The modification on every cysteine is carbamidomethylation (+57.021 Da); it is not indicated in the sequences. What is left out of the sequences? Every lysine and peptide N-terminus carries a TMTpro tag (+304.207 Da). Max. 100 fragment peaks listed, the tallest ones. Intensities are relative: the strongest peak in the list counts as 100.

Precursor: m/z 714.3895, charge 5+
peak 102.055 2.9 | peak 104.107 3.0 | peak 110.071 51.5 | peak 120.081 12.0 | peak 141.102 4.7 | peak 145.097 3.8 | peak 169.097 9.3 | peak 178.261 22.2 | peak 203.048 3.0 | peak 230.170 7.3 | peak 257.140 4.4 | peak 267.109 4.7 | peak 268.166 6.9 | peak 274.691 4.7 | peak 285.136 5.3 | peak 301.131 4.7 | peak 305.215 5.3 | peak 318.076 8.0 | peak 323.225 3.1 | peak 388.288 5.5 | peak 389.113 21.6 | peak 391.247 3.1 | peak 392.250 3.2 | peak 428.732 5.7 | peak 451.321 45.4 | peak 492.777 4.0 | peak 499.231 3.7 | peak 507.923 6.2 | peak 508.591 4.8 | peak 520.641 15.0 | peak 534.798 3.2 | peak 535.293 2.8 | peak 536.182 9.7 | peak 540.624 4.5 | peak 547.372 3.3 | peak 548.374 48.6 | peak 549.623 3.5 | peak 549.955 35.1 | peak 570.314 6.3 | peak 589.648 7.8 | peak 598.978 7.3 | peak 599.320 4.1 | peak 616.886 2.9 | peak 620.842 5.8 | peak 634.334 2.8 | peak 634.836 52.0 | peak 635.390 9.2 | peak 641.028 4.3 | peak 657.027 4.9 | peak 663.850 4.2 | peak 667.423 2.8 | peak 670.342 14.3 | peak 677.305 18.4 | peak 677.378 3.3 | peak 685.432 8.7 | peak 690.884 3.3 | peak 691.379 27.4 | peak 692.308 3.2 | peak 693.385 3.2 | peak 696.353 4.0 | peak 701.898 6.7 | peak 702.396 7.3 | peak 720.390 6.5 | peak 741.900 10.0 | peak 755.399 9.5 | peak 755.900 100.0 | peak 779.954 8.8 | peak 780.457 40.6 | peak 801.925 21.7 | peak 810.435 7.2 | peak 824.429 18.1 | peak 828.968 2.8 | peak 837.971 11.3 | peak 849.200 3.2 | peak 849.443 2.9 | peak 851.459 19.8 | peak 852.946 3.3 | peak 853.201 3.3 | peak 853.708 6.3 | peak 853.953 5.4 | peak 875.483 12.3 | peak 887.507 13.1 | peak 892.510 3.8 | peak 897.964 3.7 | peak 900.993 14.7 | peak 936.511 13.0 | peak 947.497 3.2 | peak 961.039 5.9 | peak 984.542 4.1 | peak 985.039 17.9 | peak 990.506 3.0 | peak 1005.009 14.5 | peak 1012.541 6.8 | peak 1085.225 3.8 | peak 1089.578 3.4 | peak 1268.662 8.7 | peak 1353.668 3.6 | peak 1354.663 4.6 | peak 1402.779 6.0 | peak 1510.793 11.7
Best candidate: VREFTMAEIEHFVDPTEKDHPK (high, 99%)
PTMs: only the fixed ones; Error: +2.7 ppm; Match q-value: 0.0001; Protein match: Glycine--tRNA ligase (Gars1, Q9CZD3); Protein positions: 333-354; Taxon: Mus musculus; Order not shown by the fragments: V1-M6, P15-E17, K18-D19
Peak annotations: 102.055 -> imm E | 110.071 -> imm H | 120.081 -> imm F | 257.140 -> int. HF-CO | 267.109 -> int. EH | 274.691 -> y2(2+) | 285.136 -> int. HF | 305.215 -> whole tag | 451.321 -> y1 | 499.231 -> int. HFVD | 520.641 -> y8(3+) | 534.798 -> b6(2+) | 548.374 -> y2 | 549.955 -> b11(3+) | 570.314 -> b7(2+) | 598.978 -> b12(3+) | 616.886 -> y5(2+) | 634.836 -> b8(2+) | 641.028 -> y11(3+) | 667.423 -> y3-H2O | 670.342 -> b14(3+) | 677.378 -> int. EKD | 685.432 -> y3 | 691.379 -> b9(2+) | 755.900 -> b10(2+) | 780.457 -> y8(2+) | 810.435 -> y15(3+) | 824.429 -> b11(2+) | 828.968 -> y9-H2O(2+) | 837.971 -> y9(2+) | 875.483 -> int. PTEKD | 887.507 -> y10(2+) | 897.964 -> b12(2+) | 947.497 -> b13(2+) | 961.039 -> y11(2+) | 1005.009 -> b14(2+) | 1012.541 -> int. PTEKDH | 1268.662 -> b8 | 1510.793 -> b10

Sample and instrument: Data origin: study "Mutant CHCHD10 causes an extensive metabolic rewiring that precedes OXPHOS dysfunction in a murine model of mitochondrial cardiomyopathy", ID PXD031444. The sample originates from Mus musculus. Recorded for this sample: material: heart. Enzyme: trypsin. Note that the data were acquired on Orbitrap Fusion Lumos with HCD fragmentation.